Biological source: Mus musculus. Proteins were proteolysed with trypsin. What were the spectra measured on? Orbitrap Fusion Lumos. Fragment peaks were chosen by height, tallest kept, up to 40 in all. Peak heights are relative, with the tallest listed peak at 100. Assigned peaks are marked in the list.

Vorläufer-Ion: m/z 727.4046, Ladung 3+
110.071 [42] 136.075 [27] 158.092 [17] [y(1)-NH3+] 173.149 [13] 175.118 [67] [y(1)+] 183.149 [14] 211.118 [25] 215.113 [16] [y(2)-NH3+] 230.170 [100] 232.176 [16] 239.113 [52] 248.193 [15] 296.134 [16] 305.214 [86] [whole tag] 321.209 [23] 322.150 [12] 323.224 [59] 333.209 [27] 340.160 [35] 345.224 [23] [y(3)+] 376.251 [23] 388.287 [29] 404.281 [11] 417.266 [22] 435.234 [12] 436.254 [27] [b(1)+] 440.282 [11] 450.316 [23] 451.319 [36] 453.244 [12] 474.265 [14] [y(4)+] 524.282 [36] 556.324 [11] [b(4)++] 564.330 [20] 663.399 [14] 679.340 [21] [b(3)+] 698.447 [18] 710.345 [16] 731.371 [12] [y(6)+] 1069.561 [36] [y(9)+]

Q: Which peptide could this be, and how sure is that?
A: [+304.2071]-MQDK[+304.2071]PLQQEELGR
Est. probability: 99%

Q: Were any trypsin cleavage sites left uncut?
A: Count: 0.

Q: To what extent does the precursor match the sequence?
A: Computed m/z 727.4045, giving +0.2 ppm error.